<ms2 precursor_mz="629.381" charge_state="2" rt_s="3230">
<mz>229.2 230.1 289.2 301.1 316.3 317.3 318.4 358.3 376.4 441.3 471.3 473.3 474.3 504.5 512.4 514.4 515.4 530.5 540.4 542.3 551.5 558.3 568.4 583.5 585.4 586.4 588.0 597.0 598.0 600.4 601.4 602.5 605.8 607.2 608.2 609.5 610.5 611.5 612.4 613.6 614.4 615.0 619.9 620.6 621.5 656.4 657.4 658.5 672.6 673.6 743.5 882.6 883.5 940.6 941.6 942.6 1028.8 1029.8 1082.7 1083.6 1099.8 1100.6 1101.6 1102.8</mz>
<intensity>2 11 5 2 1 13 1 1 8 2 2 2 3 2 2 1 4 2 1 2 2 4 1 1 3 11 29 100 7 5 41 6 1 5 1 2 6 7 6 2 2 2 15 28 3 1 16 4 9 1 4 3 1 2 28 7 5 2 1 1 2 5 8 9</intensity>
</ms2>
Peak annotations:
601.4 y3
941.6 y7
620.6 parent-H2O 2+
657.4 b5
317.3 b1
586.4 b4
672.6 y4
376.4 y1
942.6 y7 isotope
602.5 y3 isotope
289.2 a1
743.5 y5
515.4 b3
558.3 a4
658.5 b5 isotope
882.6 b7
471.3 y7 2+
883.5 b7 isotope
673.6 y4 isotope
Candidate sequences:
1. [TMT6plex]-SPTAAPQK[TMT6plex], firm
Chemical formula: C50[13C]8H98N12[15N]2O16
Matched intensity: 42%
Cleavages seen: 5 of 7
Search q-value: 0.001
Stretches of unproven order: P2-T3, P6-Q7

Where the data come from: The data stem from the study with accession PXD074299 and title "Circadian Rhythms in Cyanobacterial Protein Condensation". Organism of origin: Synechococcus elongatus PCC 7942 = FACHB-805. Conditions of this sample: strain: PCC 7942; time: dusk; extract: soluble supernatant fraction. The proteins had been digested by trypsin. MS/MS on Orbitrap Fusion Lumos, fragmentation by CID. Fragment masses are of low resolution, good to about 0.5 m/z.